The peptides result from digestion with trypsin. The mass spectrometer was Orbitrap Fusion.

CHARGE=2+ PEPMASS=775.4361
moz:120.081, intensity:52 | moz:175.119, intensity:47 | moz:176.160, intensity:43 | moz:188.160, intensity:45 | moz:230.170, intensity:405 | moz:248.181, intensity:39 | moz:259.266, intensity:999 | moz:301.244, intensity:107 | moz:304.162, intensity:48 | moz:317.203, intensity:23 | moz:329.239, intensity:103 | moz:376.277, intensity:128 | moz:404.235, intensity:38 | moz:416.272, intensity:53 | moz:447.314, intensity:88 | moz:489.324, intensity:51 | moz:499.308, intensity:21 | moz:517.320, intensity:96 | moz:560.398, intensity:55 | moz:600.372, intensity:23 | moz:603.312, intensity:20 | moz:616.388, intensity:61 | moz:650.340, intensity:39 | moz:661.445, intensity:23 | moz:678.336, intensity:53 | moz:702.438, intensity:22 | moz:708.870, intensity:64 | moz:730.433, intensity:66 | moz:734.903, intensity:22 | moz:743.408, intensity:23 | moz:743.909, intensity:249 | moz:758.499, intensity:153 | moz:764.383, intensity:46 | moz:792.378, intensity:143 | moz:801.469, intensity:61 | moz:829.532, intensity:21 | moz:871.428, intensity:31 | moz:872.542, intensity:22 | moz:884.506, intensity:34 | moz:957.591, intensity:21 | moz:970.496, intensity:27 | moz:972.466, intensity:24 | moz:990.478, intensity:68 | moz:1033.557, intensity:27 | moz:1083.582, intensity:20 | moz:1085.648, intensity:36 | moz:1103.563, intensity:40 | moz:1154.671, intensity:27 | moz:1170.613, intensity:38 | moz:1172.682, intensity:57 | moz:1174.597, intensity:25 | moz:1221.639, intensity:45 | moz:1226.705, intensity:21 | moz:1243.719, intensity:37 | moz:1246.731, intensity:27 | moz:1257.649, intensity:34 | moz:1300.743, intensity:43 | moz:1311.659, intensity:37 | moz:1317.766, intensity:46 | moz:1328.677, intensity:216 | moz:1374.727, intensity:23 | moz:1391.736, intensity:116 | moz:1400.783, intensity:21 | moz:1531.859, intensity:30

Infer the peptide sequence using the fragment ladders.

The precursor, m/z 775.4361 with charge state 2+, has neutral mass 1548.858 Da.

The y series is read from the C-terminus and starts from water plus a proton (19.018):
y1 376.277: +357.259 = K(+229.16)
y2 447.314: +71.037 = A
y3 560.398: +113.084 = L/I
y4 661.445: +101.047 = T
y5 758.499: +97.054 = P
y7 1033.557: +275.058 = tentatively C(+57.02) + D, order unknown
y9 1221.639: +188.082 = tentatively S + T, order unknown
Step from the final y ion to the whole peptide (MH+): 328.23 = V with the terminal +229.16

b series (read from the N-terminus; start 1.007, a proton):
b1 329.239: +328.232 = V with the terminal +229.16
b2 416.272: +87.033 = S
b3 517.320: +101.048 = T
b5 792.378: +275.058 = tentatively C(+57.02) + D, order unknown
b7 990.478: +198.100 = tentatively P + T, order unknown
b8 1103.563: +113.085 = L/I
b9 1174.597: +71.034 = A
Remaining mass between the last b ion and MH+ - H2O: 357.26 = K(+229.16)

Reading, N- to C-terminus: [TMT6plex]-VST{275.058}PTLAK[TMT6plex] (unresolved stretches are given as masses). I and L are not distinguished.

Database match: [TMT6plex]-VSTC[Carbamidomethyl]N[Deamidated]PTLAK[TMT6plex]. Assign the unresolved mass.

275.058: C[Carbamidomethyl]N[Deamidated], 275.058 by calculation
The whole peptide comes to 1548.859 Da, against 1548.858 measured.

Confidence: very strong
Ions assigned: tag ion = 230.170 | a1 = 301.244 | b1 = 329.239 | y1 = 376.277 | b2 = 416.272 | y2 = 447.314 | a3 = 489.324 | b3-H2O = 499.308 | b3 = 517.320 | y3 = 560.398 | y4 = 661.445 | y5 = 758.499 | a5 = 764.383 | b5 = 792.378 | b6-H2O = 871.428 | b7-H2O = 972.466 | b7 = 990.478 | y7 = 1033.557 | b8 = 1103.563 | b9 = 1174.597 | y9 = 1221.639